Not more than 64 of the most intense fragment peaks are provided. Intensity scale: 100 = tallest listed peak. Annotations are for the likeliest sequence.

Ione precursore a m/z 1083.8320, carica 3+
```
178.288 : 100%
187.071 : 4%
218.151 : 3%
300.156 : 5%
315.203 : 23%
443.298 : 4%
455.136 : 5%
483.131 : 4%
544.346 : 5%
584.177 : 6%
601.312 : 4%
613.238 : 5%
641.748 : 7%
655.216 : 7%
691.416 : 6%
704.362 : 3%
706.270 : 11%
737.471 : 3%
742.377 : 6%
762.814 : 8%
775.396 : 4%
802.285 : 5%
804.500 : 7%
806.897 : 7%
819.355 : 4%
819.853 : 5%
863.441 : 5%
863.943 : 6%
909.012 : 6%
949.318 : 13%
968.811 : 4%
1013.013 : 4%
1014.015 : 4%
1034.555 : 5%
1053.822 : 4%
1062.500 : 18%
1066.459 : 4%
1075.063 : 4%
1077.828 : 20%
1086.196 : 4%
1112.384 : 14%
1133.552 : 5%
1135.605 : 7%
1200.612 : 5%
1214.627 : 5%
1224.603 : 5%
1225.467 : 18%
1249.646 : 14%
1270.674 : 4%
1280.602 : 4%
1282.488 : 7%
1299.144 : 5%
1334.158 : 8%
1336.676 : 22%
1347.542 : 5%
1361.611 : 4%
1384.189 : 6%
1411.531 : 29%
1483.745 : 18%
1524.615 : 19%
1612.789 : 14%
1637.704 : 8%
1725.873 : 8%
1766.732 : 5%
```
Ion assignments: 218.15 is y2 +AK, 315.20 is y3 +P, 443.30 is y4 +K, 544.35 is y5 +T, 691.42 is y6 +F, 804.50 is y7 +L, 1034.56 is y9 +DD, 1135.61 is y10 +T, 1249.65 is y11 +N, 1336.68 is y12 +S, 1483.75 is y13 +F, 742.38 is y13²⁺, 1612.79 is y14 +E, 806.90 is y14²⁺, 1725.87 is y15 +I, 863.44 is y15²⁺, 1013.01 is y18²⁺ +GEL, 1224.60 is y21²⁺ +M[Oxidation]YL, 1384.19 is y24²⁺ +TAF, 968.81 is y25³⁺ +H, 483.13 is b4, 584.18 is b5 +T, 655.22 is b6 +A, 802.29 is b7 +F, 949.32 is b8 +M[Oxidation], 1112.38 is b9 +Y, 1225.47 is b10 +L, 613.24 is b10²⁺, 1282.49 is b11 +G, 641.75 is b11²⁺, 1411.53 is b12 +E, 706.27 is b12²⁺, 1524.62 is b13 +L, 762.81 is b13²⁺, 1637.70 is b14 +I, 819.36 is b14²⁺, 1766.73 is b15 +E, 1347.54 is b12-CH4SO, 455.14 is a4, 1062.50 is p-CH4SO³⁺, 1077.83 is p-H2O³⁺, 187.07 is int(GE), 300.16 is int(LGE), 819.85 is b14²⁺ M+1, 863.94 is y15²⁺ M+1
Best candidate: C[Pyro-carbamidomethyl]SDHTAFM[Oxidation]YLGELIEFSNTDDLFTKPAK 0.70
Observed mass: 3248.474 Da

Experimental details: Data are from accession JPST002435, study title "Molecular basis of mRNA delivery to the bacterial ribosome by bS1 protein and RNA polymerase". The sample analysed here came from Escherichia coli. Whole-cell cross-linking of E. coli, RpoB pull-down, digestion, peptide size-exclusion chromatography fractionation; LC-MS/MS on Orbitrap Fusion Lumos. Sample conditions: fraction: peptide SEC fraction 6. Proteins were digested with trypsin. Note that the data were acquired on Orbitrap Fusion Lumos with HCD fragmentation.